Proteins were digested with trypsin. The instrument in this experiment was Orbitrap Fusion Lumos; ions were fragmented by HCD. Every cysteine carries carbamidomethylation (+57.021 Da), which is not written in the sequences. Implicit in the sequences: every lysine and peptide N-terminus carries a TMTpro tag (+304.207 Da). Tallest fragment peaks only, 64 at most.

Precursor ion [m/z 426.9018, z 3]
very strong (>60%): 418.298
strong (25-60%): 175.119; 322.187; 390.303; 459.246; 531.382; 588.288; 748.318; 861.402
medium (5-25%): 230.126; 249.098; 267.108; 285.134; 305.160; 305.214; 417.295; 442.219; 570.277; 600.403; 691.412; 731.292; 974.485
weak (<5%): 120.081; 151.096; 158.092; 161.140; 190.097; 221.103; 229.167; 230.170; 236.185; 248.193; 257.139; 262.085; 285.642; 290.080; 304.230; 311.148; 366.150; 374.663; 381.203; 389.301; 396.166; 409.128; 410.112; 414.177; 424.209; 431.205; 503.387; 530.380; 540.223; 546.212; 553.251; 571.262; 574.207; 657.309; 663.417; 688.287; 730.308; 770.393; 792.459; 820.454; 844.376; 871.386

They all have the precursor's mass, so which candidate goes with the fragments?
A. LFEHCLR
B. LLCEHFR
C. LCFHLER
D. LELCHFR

The answer is B.

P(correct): 99%
Annotation:
120.081	imm(F)
158.092	y1-NH3
175.119	y1
230.126	y3++
249.098	int. EH-H2O
257.139	int. HF-CO
262.085	int. CE-CO
267.108	int. EH
285.134	int. HF
285.642	y4-H2O++
290.080	int. CE
305.160	y2-NH3
305.214	intact tag
322.187	y2
366.150	y5-NH3++
374.663	y5++
390.303	a1
396.166	int. EHF-H2O
414.177	int. EHF
418.298	b1
431.205	y6++
442.219	y3-NH3
459.246	y3
503.387	a2
531.382	b2
540.223	int. LCEH
570.277	y4-H2O
571.262	y4-NH3
574.207	int. CEHF
588.288	y4
663.417	a3
691.412	b3
730.308	y5-H2O
731.292	y5-NH3
748.318	y5
792.459	a4
820.454	b4
844.376	y6-NH3
861.402	y6